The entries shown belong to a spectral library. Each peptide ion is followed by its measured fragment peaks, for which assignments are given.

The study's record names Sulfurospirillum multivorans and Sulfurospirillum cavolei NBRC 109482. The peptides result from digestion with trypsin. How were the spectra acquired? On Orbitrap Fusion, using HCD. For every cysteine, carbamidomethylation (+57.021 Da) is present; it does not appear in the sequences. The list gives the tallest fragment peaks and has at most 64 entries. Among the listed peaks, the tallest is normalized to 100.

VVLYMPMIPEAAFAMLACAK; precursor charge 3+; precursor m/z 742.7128
104.053  9 "immonium M"
110.071  10
120.081  52 "immonium F"
129.102  34 "y1-18"
130.086  9 "y1-17"
136.076  36 "immonium Y"
147.113  18 "y1"
157.097  9
157.133  10 "int. LA-28"
159.092  11
171.149  35 "a2"
173.128  8
173.451  100
173.456  17
175.119  10
185.128  9 "int. LA"
199.108  13 "int. PE-28"
199.144  35 "b2"
199.180  7
201.087  7 "int. EA"
201.105  10 "int. MP-28"
201.123  10 "y2-17"
211.144  7 "int. IP"
214.118  7
215.139  9
218.150  10 "y2"
227.102  28 "int. PE"
228.134  11
229.100  29 "int. MP"
231.062  9
249.160  7 "int. LY-28"
257.041  10
277.154  11 "int. LY"
298.140  27 "int. PEA"
299.061  15
312.228  31 "b3"
326.171  9
342.185  17 "int. PMI"
369.177  17 "int. PEAA"
376.223  9 "int. VLY"
378.180  20 "y3"
408.194  7 "int. LYM"
449.217  30 "y4"
475.291  13 "b4"
540.321  8
562.302  26 "y5"
587.281  7 "int. PEAAFA"
606.333  16 "b5"
640.313  22 "y12^2"
653.405  9
678.338  12
693.342  33 "y6"
703.386  7 "b6"
764.379  39 "y7"
770.410  10
816.470  7
911.448  30 "y8"
932.897  8
947.510  16 "b8"
982.488  16 "y9"
1053.520  20 "y10"
1182.564  6 "y11"
1188.628  8
1279.617  46 "y12"
Reliability: 99%

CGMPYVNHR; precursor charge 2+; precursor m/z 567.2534
104.053  1 "immonium M"
110.071  2 "immonium H"
120.081  1
127.050  7
129.102  9
130.050  2
130.086  1
131.082  1
133.043  4 "a1"
136.076  2 "immonium Y"
147.113  2
157.061  2
159.113  2
161.092  2
171.076  2
173.453  2
175.071  6
175.119  9 "y1"
185.056  1
190.065  5 "a2"
200.049  2 "b2-18"
203.066  3
217.137  1
218.059  55 "b2"
226.119  2
233.128  4 "int. PY-28"
234.124  2
242.114  1
244.129  1
261.123  3 "int. PY"
273.102  3
286.103  2
303.214  2
312.178  3 "y2"
321.105  4 "a3"
331.089  1 "b3-18"
344.680  1 "y5^2"
349.100  32 "b3"
393.206  23 "y6^2"
409.194  2 "y3-17"
422.754  1
426.221  8 "y3"
458.727  3 "y7^2"
475.226  1
489.278  2
525.290  10 "y4"
558.740  4 "parent-17^2"
579.974  1
601.307  1
603.322  6
611.294  2 "int. PYVNH"
653.997  1
654.331  1
688.353  12 "y5"
716.406  4
725.374  1
741.898  2
767.395  1
768.379  7 "y6-17"
777.417  1
785.406  100 "y6"
844.502  1
916.447  5 "y7"
973.468  4 "y8"
Reliability: 99%

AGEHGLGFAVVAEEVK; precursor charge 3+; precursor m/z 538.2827
110.071  6 "immonium H"
120.081  52 "immonium F"
129.102  24 "y1-18"
130.086  8 "y1-17"
136.076  13
143.118  15 "int. GL-28"
147.113  19 "y1"
171.113  15 "int. GL"
171.149  13 "int. VV-28"
175.119  5
185.165  6
199.144  6 "int. VV"
199.181  21
201.087  12 "int. AE"
201.124  9 "int. EV-28"
227.176  10
229.118  9 "int. EV"
244.166  5
246.181  26 "y2"
256.166  14
259.093  6 "int. EE"
267.149  25
284.197  7
295.144  9
300.155  6 "int. VAE"
330.130  21 "int. AEE"
337.690  7 "y6^2"
357.213  11 "y3-18"
371.188  27
375.224  10 "y3"
385.185  5 "b8^2"
395.168  6 "b4"
401.203  6
406.706  15
420.704  7 "b9^2"
429.198  22 "int. VAEE"
452.189  6 "b5"
486.256  6 "y4-18"
504.267  24 "y4"
528.267  7
529.310  6
565.274  13 "b6"
575.304  91 "y5"
579.326  9
622.295  19 "b7"
648.311  5
649.368  8
674.373  99 "y6"
694.354  24
709.389  8
715.423  8
741.370  14 "a8"
769.364  54 "b8"
773.441  27 "y7"
780.427  23
812.409  11 "a9"
822.391  6 "b9-18"
840.401  100 "b9"
844.479  9 "y8"
850.443  40
863.464  5
911.476  5 "a10"
939.470  33 "b10"
963.530  7
Reliability: 99%